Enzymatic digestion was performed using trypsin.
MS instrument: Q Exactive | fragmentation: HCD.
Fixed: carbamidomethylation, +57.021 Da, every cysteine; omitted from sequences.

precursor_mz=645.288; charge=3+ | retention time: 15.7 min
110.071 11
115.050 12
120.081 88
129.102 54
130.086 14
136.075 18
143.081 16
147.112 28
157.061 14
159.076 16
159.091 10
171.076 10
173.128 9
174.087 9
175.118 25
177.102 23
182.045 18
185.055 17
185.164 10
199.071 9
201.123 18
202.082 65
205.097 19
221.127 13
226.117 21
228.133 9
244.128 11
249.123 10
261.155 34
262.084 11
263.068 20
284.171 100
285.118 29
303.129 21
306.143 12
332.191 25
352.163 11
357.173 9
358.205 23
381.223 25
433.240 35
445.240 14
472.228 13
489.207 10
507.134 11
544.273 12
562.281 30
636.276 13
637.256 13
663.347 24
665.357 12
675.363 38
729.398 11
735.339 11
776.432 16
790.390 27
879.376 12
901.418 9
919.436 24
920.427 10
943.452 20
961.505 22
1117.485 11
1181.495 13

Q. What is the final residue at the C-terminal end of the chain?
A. Residue: lysine (K).

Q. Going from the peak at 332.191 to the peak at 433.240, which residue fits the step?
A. A residue mass of 101.048, that of threonine (T), matches the observed gap of 101.049.

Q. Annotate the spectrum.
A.
147.112,y1
261.155,y2
332.191,y3
433.240,y4
562.281,y5
675.363,y6
790.390,y7
919.436,y8
1181.495,y10
202.082,b2
303.129,b3
129.102,y1-H2O
130.086,y1-NH3
244.128,y2-NH3
544.273,y5-H2O
901.418,y8-H2O
185.055,b2-NH3
285.118,b3-H2O
489.207,b5-H2O
636.276,b6-H2O
637.256,b6-NH3
735.339,b7-H2O
174.087,a2
177.102,int. FG-CO
205.097,int. FG
221.127,int. TF-CO
249.123,int. TF
263.068,int. DM[+15.9949]
306.143,int. TFG
352.163,int. FGF
507.134,int. DM[+15.9949]ED
120.081,immonium F

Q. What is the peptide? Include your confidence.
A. SNTFGFVDM[+15.9949]EDLETANK
Estimated probability: 99%

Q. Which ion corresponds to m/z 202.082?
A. m/z 202.082 corresponds to b2, i.e. the first 2 residues (SN), charge 1+.